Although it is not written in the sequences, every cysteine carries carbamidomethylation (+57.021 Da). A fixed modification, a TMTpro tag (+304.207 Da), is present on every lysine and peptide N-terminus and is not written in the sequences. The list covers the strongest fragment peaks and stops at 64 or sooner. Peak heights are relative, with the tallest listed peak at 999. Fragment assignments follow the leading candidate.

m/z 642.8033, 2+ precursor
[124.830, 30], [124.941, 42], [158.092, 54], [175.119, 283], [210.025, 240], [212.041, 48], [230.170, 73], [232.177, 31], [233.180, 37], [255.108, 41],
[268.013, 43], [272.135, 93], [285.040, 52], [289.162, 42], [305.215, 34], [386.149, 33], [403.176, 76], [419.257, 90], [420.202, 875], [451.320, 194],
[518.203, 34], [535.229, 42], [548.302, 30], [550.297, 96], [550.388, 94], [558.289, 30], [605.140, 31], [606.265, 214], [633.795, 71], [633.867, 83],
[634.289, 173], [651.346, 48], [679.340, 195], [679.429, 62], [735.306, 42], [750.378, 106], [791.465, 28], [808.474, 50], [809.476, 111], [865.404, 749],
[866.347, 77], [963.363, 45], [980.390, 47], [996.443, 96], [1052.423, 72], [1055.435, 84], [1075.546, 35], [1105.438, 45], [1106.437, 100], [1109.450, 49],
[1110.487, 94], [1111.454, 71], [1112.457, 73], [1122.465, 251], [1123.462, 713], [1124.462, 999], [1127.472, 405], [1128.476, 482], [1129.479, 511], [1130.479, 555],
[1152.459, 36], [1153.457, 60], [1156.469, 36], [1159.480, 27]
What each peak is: y1 +R = 175.119, y2 +N = 289.162, y3 +M = 420.202, y4 +D = 535.229, y5 +A = 606.265, y6 +E = 735.306, y7 +M = 866.347, b1 +N = 419.257, b2 +M = 550.297, b3 +E = 679.340, b4 +A = 750.378, b5 +D = 865.404, b6 +M = 996.443, b7 +N = 1110.487, y1-NH3 = 158.092, y2-NH3 = 272.135, y3-NH3 = 403.176, y4-NH3 = 518.203, a3 = 651.346, precursor-H2O++ = 633.795, precursor-NH3++ = 634.289, intact tag = 305.215
Candidate: NMEADMNR
Posterior probability: 99%
Competing matches: none found
Mods: only the fixed ones
Precursor mass error: -0.2 ppm
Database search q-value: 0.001
Source protein: Kinesin-like protein KIF21A (Kif21a, Q9QXL2)
Residues: 944-951
Taxon: Mus musculus
Termini: one end was not made by the enzyme
Order taken from the database: none

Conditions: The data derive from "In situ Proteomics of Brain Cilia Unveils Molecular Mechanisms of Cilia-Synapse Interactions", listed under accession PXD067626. The sample comes from Mus musculus. Experimental condition: extract: streptavidin-enriched biotinylated proteins; fraction: fraction 2. Protein cleavage by trypsin. Fragmentation = HCD.